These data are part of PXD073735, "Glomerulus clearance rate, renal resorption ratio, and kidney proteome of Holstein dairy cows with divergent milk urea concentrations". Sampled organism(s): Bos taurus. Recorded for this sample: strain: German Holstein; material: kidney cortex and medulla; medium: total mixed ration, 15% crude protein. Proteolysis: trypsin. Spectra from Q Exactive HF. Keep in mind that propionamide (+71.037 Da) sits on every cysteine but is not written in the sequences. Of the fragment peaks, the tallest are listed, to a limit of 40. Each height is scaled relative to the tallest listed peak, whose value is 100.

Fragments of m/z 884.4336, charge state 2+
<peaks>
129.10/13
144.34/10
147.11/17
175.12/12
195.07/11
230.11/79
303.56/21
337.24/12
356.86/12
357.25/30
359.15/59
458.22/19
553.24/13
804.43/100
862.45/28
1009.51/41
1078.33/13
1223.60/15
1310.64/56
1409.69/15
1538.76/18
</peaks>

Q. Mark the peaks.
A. 147.11 y1 +K, 357.25 y3 +PI, 862.45 y8, 1009.51 y9 +F, 1223.60 y11 +DV, 1310.64 y12 +S, 1409.69 y13 +V, 1538.76 y14 +E, 230.11 b2 +TQ, 359.15 b3 +E, 458.22 b4 +V, 129.10 y1-H2O

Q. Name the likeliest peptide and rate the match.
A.
1. TQEVSDVFSDTTTPIK (0.99)